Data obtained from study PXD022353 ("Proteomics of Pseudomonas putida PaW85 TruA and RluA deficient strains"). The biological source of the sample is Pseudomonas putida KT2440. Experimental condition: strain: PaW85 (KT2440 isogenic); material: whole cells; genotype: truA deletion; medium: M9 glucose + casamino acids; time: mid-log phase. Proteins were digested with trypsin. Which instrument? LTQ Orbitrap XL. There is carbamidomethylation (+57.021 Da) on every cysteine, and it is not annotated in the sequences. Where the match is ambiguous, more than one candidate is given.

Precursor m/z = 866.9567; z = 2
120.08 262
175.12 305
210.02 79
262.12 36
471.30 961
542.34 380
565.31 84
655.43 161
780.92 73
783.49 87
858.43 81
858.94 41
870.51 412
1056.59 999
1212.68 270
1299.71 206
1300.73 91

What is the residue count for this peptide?
The peptide is 16 residues long.

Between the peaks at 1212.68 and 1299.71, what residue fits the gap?
That is a gap of 87.03, so it matches serine (S) (residue mass 87.03).

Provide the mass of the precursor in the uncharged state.
That works out to 1731.899 Da: (m/z − 1.00728) × 2.

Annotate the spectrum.
120.08 immonium F, 175.12 y1, 262.12 internal FN, 471.30 y4, 542.34 y5, 655.43 y6, 780.92 y14^2+, 783.49 y7, 870.51 y8, 1056.59 y9, 1212.68 y11, 1299.71 y12

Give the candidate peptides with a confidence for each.
ATFNSGVWSQLAPAKR
Assignment confidence: almost certain

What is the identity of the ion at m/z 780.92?
The ion at m/z 780.92 is y14^2+, corresponding to the last 14 residues (FNSGVWSQLAPAKR), charge 2+.